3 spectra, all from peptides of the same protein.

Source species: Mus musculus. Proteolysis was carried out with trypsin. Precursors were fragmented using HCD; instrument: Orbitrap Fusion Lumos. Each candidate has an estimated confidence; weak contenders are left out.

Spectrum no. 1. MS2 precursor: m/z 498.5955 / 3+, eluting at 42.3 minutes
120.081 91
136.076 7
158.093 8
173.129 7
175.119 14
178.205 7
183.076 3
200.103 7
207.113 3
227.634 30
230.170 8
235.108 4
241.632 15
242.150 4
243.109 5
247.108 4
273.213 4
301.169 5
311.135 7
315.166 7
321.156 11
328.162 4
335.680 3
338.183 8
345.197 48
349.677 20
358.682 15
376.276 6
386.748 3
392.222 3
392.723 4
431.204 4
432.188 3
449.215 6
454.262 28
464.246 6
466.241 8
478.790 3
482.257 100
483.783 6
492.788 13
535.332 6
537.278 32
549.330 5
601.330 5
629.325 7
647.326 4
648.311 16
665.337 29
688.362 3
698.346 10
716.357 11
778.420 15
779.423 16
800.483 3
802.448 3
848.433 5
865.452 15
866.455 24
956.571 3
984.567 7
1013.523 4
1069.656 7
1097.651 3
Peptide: [TMT6plex]-DHFSLQAQYR (0.99)
Peak assignments: 175.119 is y1 +R, 338.183 is y2 +Y, 466.241 is y3 +Q, 537.278 is y4 +A, 665.337 is y5 +Q, 778.420 is y6 +L, 865.452 is y7 +S, 345.197 is b1 +[TMT6plex]-D, 482.257 is b2 +H, 241.632 is b2²⁺, 629.325 is b3 +F, 315.166 is b3²⁺, 716.357 is b4 +S, 358.682 is b4²⁺, 158.093 is y1-NH3, 321.156 is y2-NH3, 449.215 is y3-NH3, 648.311 is y5-NH3, 848.433 is y7-NH3, 464.246 is b2-H2O, 698.346 is b4-H2O, 349.677 is b4-H2O²⁺, 454.262 is a2, 601.330 is a3, 688.362 is a4, 200.103 is int. QA, 207.113 is int. FS-CO, 235.108 is int. FS, 242.150 is int. LQ, 328.162 is int. QAQ, 120.081 is immonium F, 136.076 is immonium Y, 230.170 is tag ion

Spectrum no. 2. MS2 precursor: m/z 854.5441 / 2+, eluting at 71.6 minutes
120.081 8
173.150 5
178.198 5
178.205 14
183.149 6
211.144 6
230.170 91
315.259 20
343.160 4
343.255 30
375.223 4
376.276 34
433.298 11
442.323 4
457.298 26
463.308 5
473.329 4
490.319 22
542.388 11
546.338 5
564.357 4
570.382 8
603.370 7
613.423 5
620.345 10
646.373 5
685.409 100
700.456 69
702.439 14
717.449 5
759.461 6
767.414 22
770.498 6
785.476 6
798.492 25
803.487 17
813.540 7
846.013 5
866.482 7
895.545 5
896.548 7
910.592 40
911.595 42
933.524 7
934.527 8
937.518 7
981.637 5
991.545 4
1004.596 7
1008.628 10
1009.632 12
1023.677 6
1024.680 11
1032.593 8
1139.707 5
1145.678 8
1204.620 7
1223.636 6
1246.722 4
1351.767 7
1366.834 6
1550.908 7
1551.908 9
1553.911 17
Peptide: [TMT6plex]-INIDIPLPLGGK[TMT6plex] (0.99)
Peak assignments: 376.276 is y1 +K[TMT6plex], 433.298 is y2 +G, 490.319 is y3 +G, 700.456 is y5 +PL, 813.540 is y6 +L, 910.592 is y7 +P, 1023.677 is y8 +I, 343.255 is b1 +[TMT6plex]-I, 457.298 is b2 +N, 570.382 is b3 +I, 685.409 is b4 +D, 798.492 is b5 +I, 895.545 is b6 +P, 1008.628 is b7 +L, 315.259 is a1, 542.388 is a3, 770.498 is a5, 183.149 is int. IP-CO, 211.144 is int. IP, 343.160 is int. NID, 230.170 is tag ion, 911.595 is y7 isotope, 1009.632 is b7 isotope

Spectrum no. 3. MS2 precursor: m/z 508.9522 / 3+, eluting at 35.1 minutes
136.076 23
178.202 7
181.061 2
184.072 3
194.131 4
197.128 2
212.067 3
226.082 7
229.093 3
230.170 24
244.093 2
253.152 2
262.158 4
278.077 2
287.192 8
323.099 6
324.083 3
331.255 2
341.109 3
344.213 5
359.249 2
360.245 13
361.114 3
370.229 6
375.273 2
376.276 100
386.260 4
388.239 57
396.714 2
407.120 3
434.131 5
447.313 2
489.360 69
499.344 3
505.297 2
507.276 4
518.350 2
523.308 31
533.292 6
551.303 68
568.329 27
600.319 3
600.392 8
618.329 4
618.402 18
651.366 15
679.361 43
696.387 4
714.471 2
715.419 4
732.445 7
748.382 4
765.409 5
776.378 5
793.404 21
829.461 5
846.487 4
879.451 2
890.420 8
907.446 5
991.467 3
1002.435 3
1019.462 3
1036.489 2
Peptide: [TMT6plex]-GTYQNNELK[TMT6plex] (0.99)
Peak assignments: 376.276 is y1 +K[TMT6plex], 489.360 is y2 +L, 618.402 is y3 +E, 732.445 is y4 +N, 846.487 is y5 +N, 287.192 is b1 +[TMT6plex]-G, 388.239 is b2 +T, 551.303 is b3 +Y, 679.361 is b4 +Q, 793.404 is b5 +N, 907.446 is b6 +N, 1036.489 is b7 +E, 359.249 is y1-NH3, 600.392 is y3-H2O, 715.419 is y4-NH3, 829.461 is y5-NH3, 370.229 is b2-H2O, 533.292 is b3-H2O, 776.378 is b5-NH3, 890.420 is b6-NH3, 1019.462 is b7-NH3, 360.245 is a2, 523.308 is a3, 651.366 is a4, 765.409 is a5, 879.451 is a6, 226.082 is int. NE-H2O, 229.093 is int. NN, 244.093 is int. NE, 136.076 is immonium Y, 230.170 is tag ion

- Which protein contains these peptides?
  Apolipoprotein B-100 (Apob, E9Q414).